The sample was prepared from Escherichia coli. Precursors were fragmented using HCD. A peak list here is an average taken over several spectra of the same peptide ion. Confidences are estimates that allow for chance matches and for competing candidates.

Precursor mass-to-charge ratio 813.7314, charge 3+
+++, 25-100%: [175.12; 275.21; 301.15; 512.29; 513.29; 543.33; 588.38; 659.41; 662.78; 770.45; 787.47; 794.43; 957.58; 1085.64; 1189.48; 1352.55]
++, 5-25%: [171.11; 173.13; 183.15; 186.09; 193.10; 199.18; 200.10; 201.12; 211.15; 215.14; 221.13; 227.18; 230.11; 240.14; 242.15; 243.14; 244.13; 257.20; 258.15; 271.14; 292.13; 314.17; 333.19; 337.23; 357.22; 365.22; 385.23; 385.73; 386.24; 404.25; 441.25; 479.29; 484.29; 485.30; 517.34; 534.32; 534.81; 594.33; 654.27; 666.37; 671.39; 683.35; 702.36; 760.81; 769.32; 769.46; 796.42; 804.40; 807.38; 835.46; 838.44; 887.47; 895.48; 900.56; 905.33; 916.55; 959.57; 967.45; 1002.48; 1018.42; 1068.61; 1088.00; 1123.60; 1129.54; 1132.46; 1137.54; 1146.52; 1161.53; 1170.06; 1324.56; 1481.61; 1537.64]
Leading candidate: YCDSVVCHINGYQGIQAALEKK
Estimated probability: 90%
Chemical formula: C106H167N29O33S2
Calculated mass: 2438.1723 Da
Bond coverage: 10 of 21
Protein's organism: Escherichia coli
Peaks accounted for: [(257.20, "y_2-18"), (271.14, "internal-QAA"), (275.21, "y_2"), (314.17, "internal-ALE"), (385.23, "y_7-18^2+"), (385.73, "y_7-17^2+"), (386.24, "y_3-18"), (404.25, "y_3"), (479.29, "y_9^2+"), (517.34, "y_4"), (534.32, "y_10-18^2+"), (534.81, "y_10-17^2+"), (543.33, "y_10^2+"), (588.38, "y_5"), (659.41, "y_6"), (769.46, "y_7-18"), (770.45, "y_7-17"), (787.47, "y_7"), (835.46, "y_15^2+"), (900.56, "y_8"), (957.58, "y_9"), (1068.61, "y_10-17"), (1085.64, "y_10")]